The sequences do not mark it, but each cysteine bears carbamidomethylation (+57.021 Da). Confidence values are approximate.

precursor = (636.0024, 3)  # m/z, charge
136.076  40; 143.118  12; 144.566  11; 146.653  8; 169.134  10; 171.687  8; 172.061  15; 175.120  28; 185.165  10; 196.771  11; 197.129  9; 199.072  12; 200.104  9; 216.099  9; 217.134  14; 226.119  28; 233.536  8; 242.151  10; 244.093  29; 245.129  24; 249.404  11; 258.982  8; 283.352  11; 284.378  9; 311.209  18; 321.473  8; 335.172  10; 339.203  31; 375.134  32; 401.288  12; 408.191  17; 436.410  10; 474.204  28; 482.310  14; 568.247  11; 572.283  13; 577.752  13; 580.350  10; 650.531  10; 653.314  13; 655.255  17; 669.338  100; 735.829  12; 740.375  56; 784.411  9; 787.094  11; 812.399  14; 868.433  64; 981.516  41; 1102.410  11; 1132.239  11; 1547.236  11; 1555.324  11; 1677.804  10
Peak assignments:
175.120	y_1 +R
572.283	y_4 +FYS
669.338	y_5 +P
335.172	y_5^2+
740.375	y_6 +A
868.433	y_7 +Q
981.516	y_8 +L
244.093	b_2 +NE
375.134	b_3 +M
474.204	b_4 +V
812.399	b_8
408.191	y_3-NH3
216.099	a_2
200.104	internal QA
217.134	internal PF-CO
226.119	internal PAG
242.151	internal LQ
245.129	internal PF
339.203	internal LPAG
580.350	internal PAGILQ
136.076	immonium Y
Potential peptides:
1) NEMVLPAGILQAPFYSR (very high)
Chemical formula: C87H136N22O24S; Precursor error: +1.8 ppm; Bonds covered: 10 of 16; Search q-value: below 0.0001

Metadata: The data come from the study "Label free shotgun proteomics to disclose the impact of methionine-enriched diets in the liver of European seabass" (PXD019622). The biological material was derived from Dicentrarchus labrax. Enzyme used for proteolysis: trypsin. The measurements were made on Q Exactive.